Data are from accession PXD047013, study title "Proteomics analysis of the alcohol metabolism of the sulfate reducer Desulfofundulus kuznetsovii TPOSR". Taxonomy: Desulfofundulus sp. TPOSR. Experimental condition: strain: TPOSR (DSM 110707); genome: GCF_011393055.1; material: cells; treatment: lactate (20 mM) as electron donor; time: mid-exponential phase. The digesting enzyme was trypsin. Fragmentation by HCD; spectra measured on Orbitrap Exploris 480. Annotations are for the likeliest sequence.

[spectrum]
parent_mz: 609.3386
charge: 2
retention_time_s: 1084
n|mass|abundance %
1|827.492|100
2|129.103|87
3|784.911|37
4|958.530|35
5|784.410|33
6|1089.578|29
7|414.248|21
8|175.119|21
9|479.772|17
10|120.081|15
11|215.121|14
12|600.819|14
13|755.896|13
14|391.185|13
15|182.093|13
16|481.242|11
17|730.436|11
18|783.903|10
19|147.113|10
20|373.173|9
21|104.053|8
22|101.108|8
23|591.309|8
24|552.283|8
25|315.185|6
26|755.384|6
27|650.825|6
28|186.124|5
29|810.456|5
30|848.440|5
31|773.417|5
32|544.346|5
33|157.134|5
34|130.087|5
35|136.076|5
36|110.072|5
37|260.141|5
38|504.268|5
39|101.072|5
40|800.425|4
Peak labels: y1 (175.12); y5 (730.44); y6 (827.49); y6^2 (414.25); y7 (958.53); y7^2 (479.77); y8 (1089.58); b2 (260.14); b3 (391.19); y6-NH3 (810.46); b3-H2O (373.17); a1 (101.11); precursor-NH3^2 (600.82); imm(Q) (101.07); imm(M) (104.05)
Peptide matches:
1. KMMPWLQKR | confident
Error: +4.4 ppm
Intensity explained: 48%
Bond coverage: 5 of 8
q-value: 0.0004
From protein: Ketol-acid reductoisomerase (NADP(+)) (ilvC, A0A1M6E5V0)
Protein positions: 323-331
Observed mass: 1216.663 Da
Residues the ladder does not order: W5-K8